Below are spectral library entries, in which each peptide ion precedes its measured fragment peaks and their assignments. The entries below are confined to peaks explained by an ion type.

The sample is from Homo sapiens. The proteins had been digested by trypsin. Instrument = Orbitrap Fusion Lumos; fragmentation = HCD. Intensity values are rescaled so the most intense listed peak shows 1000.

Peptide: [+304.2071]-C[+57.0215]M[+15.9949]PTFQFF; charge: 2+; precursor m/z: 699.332
120.081;1000 F immonium
166.086;146 y1
248.139;60 internal FQ-CO
276.134;148 internal FQ
305.214;58 intact tag
313.154;192 y2
423.202;92 y3-H2O
465.245;435 b1
474.234;64 internal PTFQ
548.282;204 b2-CH4SO
612.280;785 b2
746.383;128 b4-CH4SO
782.385;65 a4
792.371;157 b4-H2O
810.381;239 b4
893.451;80 b5-CH4SO
929.452;57 a5
957.449;146 b5
1021.509;178 b6-CH4SO
1085.506;103 b6
P(correct): 0.99

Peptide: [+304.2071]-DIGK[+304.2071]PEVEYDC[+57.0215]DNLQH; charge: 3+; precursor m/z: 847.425
110.071;468 H immonium
156.077;1000 y1
266.125;195 y2-H2O
267.109;328 y2-NH3
284.135;70 y2
420.242;301 b1
511.262;81 y4
511.828;528 b4^2
533.326;91 b2
624.876;270 b6^2
674.410;224 b7^2
738.931;381 b8^2
820.463;141 b9^2
877.976;308 b10^2
1015.505;250 b12^2
1016.006;369 b12^2 M+1
1022.649;164 b4
1072.526;306 b13^2
1073.026;588 b13^2 M+1
1129.068;83 b14^2
1129.569;177 b14^2 M+1
1518.613;70 y12
1519.617;88 y12 M+1
P(correct): 0.99

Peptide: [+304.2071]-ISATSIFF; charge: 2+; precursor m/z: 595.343
120.081;1000 F immonium
166.086;98 y1
305.214;22 intact tag
313.154;287 y2
390.304;42 a1
418.299;222 b1
487.320;90 b2-H2O
505.331;146 b2
548.373;18 a3
558.357;32 b3-H2O
576.367;208 b3
649.419;17 a4
659.404;136 b4-H2O
677.415;215 b4
736.452;75 a5
746.436;748 b5-H2O
764.447;717 b5
849.536;91 a6
859.520;197 b6-H2O
877.530;153 b6
P(correct): 0.99

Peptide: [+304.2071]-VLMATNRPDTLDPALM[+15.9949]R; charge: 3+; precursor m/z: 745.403
175.119;99 y1
376.288;43 a1
404.283;121 b1
517.367;60 b2
539.330;1000 y5-CH4SO
545.822;56 b7^2
603.328;334 y5
648.408;53 b3
651.861;153 b9^2
719.445;47 b4
724.071;324 precursor-CH4SO^3
816.441;541 b12^2
816.943;726 b12^2 M+1
868.488;80 y8-CH4SO
900.487;56 b14^2
900.988;90 b14^2 M+1
1080.568;78 y10-CH4SO
P(correct): 0.99

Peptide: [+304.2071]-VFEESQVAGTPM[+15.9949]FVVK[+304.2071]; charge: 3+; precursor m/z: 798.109
216.097;118 internal SQ
245.095;421 internal PM[+15.9949]
305.214;91 intact tag
392.163;234 internal PM[+15.9949]F
404.283;429 b1
451.320;863 y1
488.811;79 y6-CH4SO^2
491.231;157 internal PM[+15.9949]FV
520.810;228 y6^2
550.388;1000 y2
551.351;281 b2
649.456;411 y3
680.393;483 b3
809.435;501 b4
878.457;121 b5-H2O
879.561;112 y5-CH4SO
896.468;233 b5
943.559;75 y5
976.614;387 y6-CH4SO
996.529;94 a6
1006.515;191 b6-H2O
1024.525;625 b6
1040.611;317 y6
1123.593;327 b7
1194.630;241 b8
1251.653;94 b9
1352.699;70 b10
P(correct): 0.99